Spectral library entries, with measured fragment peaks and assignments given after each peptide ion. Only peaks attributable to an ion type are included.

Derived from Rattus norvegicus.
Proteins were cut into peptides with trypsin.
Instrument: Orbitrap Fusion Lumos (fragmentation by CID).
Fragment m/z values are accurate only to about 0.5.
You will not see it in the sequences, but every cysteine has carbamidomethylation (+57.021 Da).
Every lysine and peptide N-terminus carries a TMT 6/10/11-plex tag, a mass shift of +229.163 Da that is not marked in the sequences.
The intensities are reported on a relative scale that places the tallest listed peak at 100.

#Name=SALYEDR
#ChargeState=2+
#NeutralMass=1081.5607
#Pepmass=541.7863
(158.1 3) <y1-NH3>
(175.1 25) <y1>
(273.1 6) <y2-NH3>
(290.2 57) <y2>
(317.2 4) <b1>
(388.2 6) <b2>
(419.2 2) <y3>
(473.3 2) <a3>
(501.3 18) <b3>
(502.3 1) <b3 13C>
(532.9 24) <precursor-H2O^2>
(582.2 3) <y4>
(664.4 19) <b4>
(695.3 3) <y5>
(765.4 9) <a5>
(793.4 100) <b5>
(794.4 5) <b5 13C>
(908.5 80) <b6>
(909.4 4) <b6 13C>
Estimated probability: 0.99

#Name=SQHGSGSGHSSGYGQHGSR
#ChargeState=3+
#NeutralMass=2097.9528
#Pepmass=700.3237
(576.3 40) <b10^2>
(639.4 15) <b4>
(641.2 23) <y6>
(687.4 10) <y14^2>
(694.3 100) <precursor-H2O^3>
(759.4 19) <y16^2>
(804.4 20) <y7>
(822.4 20) <b15^2>
(861.3 18) <y8>
(890.9 10) <b16^2>
(927.5 33) <b8>
(948.4 52) <y9>
(963.2 11) <b18^2>
(1017.5 10) <y10-H2O>
(1035.5 69) <y10>
Estimated probability: 0.99

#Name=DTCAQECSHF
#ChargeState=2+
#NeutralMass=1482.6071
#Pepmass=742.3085
(285.2 7) <y2-H2O>
(303.2 20) <y2>
(345.3 7) <b1>
(390.3 9) <y3>
(532.2 4) <y4-H2O>
(550.2 24) <y4>
(606.4 15) <b3>
(649.2 4) <a4>
(659.9 90) <b9^2>
(677.3 21) <b4>
(679.3 13) <y5>
(733.4 81) <precursor-H2O^2>
(805.4 37) <b5>
(878.3 5) <y7>
(906.4 5) <a6>
(934.5 59) <b6>
(1038.5 4) <y8>
(1094.5 44) <b7>
(1139.4 11) <y9>
(1153.5 6) <a8>
(1163.5 31) <b8-H2O>
(1181.5 100) <b8>
Estimated probability: 0.99

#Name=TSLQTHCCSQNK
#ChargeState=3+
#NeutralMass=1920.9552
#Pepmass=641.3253
(376.3 32) <y1>
(449.2 15) <b6^2>
(490.3 30) <y2>
(513.3 16) <y6^2 or b3-H2O>
(529.1 40) <b7^2>
(581.8 25) <y7^2>
(600.3 9) <y3-H2O or b8-H2O^2>
(609.4 63) <b8^2>
(618.3 34) <y3>
(632.3 66) <y8^2>
(635.6 100) <precursor-H2O^3>
(652.8 10) <b9^2>
(659.4 40) <b4>
(705.4 39) <y4>
(716.8 22) <b10^2>
(760.4 39) <b5>
(761.6 10) <b5 13C>
(774.3 34) <b11^2>
(865.4 31) <y5>
(866.4 13) <y5 13C>
(897.5 11) <b6>
(1025.4 30) <y6>
(1026.5 14) <y6 13C>
Estimated probability: 0.99

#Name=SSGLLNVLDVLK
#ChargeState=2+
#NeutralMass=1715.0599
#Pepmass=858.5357
(376.3 93) <y1 or a2>
(489.4 46) <y2>
(588.4 100) <y3>
(589.5 44) <y3 13C>
(687.4 35) <b5>
(798.5 36) <y5-H2O>
(801.5 29) <b6>
(816.6 50) <y5>
(817.6 34) <y5 13C>
(915.6 34) <y6>
(1013.6 41) <b8>
(1014.7 32) <b8 13C>
(1029.6 32) <y7>
(1128.7 67) <b9>
(1341.0 30) <b11>
Estimated probability: 0.99